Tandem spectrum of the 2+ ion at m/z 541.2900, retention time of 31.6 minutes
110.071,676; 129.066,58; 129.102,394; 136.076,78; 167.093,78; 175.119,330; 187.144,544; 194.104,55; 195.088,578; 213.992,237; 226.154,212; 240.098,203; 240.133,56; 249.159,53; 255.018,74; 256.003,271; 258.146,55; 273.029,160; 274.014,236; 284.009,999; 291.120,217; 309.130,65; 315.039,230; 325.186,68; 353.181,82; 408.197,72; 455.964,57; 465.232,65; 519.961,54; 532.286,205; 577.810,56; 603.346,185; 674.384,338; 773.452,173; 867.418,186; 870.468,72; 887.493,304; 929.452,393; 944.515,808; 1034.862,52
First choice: HGNVASLVQ[+0.9840]R 0.99
Precursor mass error: -2.0 ppm
Cleavages seen: 6 of 9
Source protein: CD2-associated protein (CD2AP, Q9Y5K6)
Residues: 75-84
Species: Homo sapiens
Labelled peaks: 110.071 [Imm-H], 167.093 [a2], 175.119 [y1], 195.088 [b2], 240.133 [int VAS-H2O], 258.146 [int VAS], 291.120 [b3-H2O], 309.130 [b3], 408.197 [b4], 532.286 [parent-H2O++], 603.346 [y5], 674.384 [y6], 773.452 [y7], 870.468 [y8-NH3], 887.493 [y8], 944.515 [y9]

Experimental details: The biological material was derived from Homo sapiens. The protease used was trypsin. Fragmentation technique: HCD.